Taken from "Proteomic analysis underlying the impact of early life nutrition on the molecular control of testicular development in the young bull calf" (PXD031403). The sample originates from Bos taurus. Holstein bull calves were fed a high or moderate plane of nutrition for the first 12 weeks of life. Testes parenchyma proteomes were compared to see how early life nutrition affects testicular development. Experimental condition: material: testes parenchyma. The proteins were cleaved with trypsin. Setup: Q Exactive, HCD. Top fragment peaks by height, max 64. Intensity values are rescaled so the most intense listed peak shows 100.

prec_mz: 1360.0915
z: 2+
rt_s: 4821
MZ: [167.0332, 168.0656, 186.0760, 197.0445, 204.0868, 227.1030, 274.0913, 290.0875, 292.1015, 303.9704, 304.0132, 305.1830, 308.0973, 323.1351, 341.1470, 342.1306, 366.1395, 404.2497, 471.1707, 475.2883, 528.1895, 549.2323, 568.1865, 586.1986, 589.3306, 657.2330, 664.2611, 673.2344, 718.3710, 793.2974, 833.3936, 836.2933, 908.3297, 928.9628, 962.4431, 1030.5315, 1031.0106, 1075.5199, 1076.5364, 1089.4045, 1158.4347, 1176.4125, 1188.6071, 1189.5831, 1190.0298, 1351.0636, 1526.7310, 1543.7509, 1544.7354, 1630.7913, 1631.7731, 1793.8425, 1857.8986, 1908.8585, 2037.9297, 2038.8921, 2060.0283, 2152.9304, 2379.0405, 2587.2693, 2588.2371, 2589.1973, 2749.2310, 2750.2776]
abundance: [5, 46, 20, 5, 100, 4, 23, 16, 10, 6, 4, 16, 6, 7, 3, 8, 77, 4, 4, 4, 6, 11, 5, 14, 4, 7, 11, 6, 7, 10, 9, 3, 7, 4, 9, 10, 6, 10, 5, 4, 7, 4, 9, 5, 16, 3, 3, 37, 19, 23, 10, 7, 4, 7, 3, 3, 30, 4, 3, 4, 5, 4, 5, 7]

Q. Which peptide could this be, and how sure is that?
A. EPNPEDEDYSPEELLEDENAVSAK - almost certain

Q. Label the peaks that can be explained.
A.
| m/z | ion |
|---|---|
| 305.1830 | y3 +SAK |
| 404.2497 | y4 +V |
| 475.2883 | y5 +A |
| 589.3306 | y6 +N |
| 718.3710 | y7 +E |
| 833.3936 | y8 +D |
| 962.4431 | y9 +E |
| 1075.5199 | y10 +L |
| 1188.6071 | y11 +L |
| 1543.7509 | y14 +PEE |
| 1630.7913 | y15 +S |
| 1793.8425 | y16 +Y |
| 1908.8585 | y17 +D |
| 2037.9297 | y18 +E |
| 2152.9304 | y19 +D |
| 2379.0405 | y21 +PE |
| 1190.0298 | y21^2 |
| 227.1030 | b2 +EP |
| 341.1470 | b3 +N |
| 1089.4045 | b9 |
| 1176.4125 | b10 +S |
| 1526.7310 | y14-NH3 |
| 323.1351 | b3-H2O |
| 549.2323 | b5-H2O |
| 664.2611 | b6-H2O |
| 793.2974 | b7-H2O |
| 908.3297 | b8-H2O |
| 1158.4347 | b10-H2O |
| 1351.0636 | precursor-H2O^2 |
| 342.1306 | int(PED) |
| 471.1707 | int(PEDE) |
| 586.1986 | int(PEDED) |

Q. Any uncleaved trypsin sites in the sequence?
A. The peptide contains none.

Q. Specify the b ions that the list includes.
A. b2, b3, b9 and b10.

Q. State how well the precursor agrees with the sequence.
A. Using the theoretical m/z of 1360.0907, one obtains an error of +0.6 ppm.